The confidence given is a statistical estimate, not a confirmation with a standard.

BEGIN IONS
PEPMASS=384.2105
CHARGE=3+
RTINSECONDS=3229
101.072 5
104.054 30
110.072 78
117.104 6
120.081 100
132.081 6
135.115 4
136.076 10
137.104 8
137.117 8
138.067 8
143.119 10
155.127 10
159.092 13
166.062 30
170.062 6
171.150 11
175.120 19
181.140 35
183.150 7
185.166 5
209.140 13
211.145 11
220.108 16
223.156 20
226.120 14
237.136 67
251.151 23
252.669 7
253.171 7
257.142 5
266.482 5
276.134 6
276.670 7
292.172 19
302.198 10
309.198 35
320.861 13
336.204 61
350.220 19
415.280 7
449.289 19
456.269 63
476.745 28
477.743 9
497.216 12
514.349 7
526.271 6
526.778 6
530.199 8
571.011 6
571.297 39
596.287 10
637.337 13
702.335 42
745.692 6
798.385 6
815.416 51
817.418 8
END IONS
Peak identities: y1 (181.140), y2 (309.198), y3 (456.269), y4 (571.297), y5 (702.335), y6 (815.416), y7++ (476.745), y8++ (526.271), b3 (336.204), b4 (449.289), y2-NH3 (292.172), y6-NH3 (798.385), a2 (171.150), internal-VH-CO (209.140), internal-HI-CO (223.156), internal-VH (237.136), internal-HI (251.151), internal-FQ (276.134), internal-VHI (350.220), internal-HIMD (497.216), immonium Q (101.072), immonium M (104.054), immonium H (110.072), immonium F (120.081)
Peptide matches:
1. VVHIMDFQR[+6.0201], high
Modified residues: a heavy SILAC label on R9
Mass error: +3.2 ppm
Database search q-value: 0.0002
Residues whose order the peaks leave open: none

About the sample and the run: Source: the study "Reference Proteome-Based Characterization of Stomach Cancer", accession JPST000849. Sample: Homo sapiens. For digestion, trypsin was used. Spectra from Q Exactive, fragmentation method HCD.